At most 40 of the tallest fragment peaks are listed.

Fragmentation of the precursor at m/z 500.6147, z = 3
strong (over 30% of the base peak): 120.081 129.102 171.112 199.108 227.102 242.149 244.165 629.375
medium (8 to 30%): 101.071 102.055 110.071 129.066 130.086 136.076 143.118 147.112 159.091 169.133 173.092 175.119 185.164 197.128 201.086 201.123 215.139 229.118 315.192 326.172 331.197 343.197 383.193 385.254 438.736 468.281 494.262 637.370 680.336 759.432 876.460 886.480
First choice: PEVGLKPVWYSPK (prob. 0.99)
Molecular formula: C73H110N16O18
Monoisotopic mass: 1498.8184 Da
Explained intensity: 46%
Bond coverage: 9 of 12
Protein match: Bifunctional glutamate/proline--tRNA ligase (EPRS1, P07814)
Position in protein: 537-549
Species: Homo sapiens
Ions assigned: 147.112 [y1]; 244.165 [y2]; 331.197 [y3]; 494.262 [y4]; 680.336 [y5]; 876.460 [y7]; 438.736 [y7^2]; 637.370 [y11^2]; 227.102 [b2]; 326.172 [b3]; 383.193 [b4]; 129.102 [y1-H2O]; 130.086 [y1-NH3]; 199.108 [a2]; 102.055 [immonium E]; 136.076 [immonium Y]; 159.091 [immonium W]

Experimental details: The sample was prepared from Homo sapiens. Sample details: strain: primary erythroid progenitor (CFU-E) cells; material: whole cell lysate; clinical group: healthy donor; treatment: unstimulated, growth factor deprived; method: label-free LC-MS/MS, Q Exactive. Peptide fragmentation: HCD.